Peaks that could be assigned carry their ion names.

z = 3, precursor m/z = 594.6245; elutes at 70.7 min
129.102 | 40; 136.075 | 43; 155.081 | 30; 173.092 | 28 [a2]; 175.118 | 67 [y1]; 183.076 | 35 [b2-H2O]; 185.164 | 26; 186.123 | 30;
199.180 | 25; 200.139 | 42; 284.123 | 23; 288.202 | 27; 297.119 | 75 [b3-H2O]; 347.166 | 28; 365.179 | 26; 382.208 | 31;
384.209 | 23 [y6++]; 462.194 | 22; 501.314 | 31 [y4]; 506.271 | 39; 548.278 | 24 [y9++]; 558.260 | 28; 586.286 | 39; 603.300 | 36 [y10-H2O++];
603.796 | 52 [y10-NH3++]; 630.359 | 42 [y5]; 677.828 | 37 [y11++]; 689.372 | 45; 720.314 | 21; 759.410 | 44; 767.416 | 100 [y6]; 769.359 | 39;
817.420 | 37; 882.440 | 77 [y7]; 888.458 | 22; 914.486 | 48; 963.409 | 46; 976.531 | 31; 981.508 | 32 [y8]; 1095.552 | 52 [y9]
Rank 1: EANIMQNVDHENIVR [very strong]
Mods: none
Elemental formula: C73H120N24O26S
Intensity explained: 46%
Bonds covered: 8 of 14
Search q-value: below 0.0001
Protein: non-specific protein-tyrosine kinase (MEDL_1664, A0A8S3PQR1)
Order not shown by the fragments: E1-I4, M5-Q6, N12-V14

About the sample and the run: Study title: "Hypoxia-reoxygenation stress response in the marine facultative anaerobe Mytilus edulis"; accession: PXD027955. Material from Mytilus edulis was analysed. Sample conditions: material: digestive gland mitochondria; extract: phosphoprotein enrichment; treatment: normoxic control. The enzyme used for digestion was trypsin. The data come from Q Exactive.